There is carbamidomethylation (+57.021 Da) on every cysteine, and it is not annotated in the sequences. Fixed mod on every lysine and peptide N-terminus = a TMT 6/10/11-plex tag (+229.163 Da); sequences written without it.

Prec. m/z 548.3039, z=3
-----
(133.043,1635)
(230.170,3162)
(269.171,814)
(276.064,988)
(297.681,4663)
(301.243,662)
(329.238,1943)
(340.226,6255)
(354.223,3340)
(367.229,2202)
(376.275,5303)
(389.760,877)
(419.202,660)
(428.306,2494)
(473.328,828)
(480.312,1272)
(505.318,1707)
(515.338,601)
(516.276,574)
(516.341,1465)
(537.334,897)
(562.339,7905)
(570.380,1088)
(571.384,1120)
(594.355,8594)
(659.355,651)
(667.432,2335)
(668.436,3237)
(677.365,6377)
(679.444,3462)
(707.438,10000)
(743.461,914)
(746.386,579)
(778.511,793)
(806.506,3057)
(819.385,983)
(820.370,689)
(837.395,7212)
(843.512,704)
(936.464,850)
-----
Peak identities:
ion	m/z
immonium C(cam)	133.043
whole tag	230.170
b3^2	269.171
CD internal	276.064
b4^2	297.681
b5^2	354.223
b1	367.229
y1	376.275
y5^2	419.202
b2	480.312
y2	505.318
y7-H2O^2	516.276
b3	537.334
y3	562.339
b4	594.355
y4-H2O	659.355
y4	677.365
a5	679.444
b5	707.438
a6	778.511
b6	806.506
y5-H2O	819.385
y5-NH3	820.370
y5	837.395
y6	936.464
Rank 1: HLGGLVCDGEK 99%
Monoisotopic mass: 1641.8914 Da; Precursor mass error: -0.9 ppm; Explained intensity: 76%; Cleavages seen: 10 of 10; Organism: Felis catus

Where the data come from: Sample origin: Felis catus. Conditions of this sample: material: kidney cortex. enzyme=trypsin. Mass spectrometer used: Orbitrap Fusion Lumos.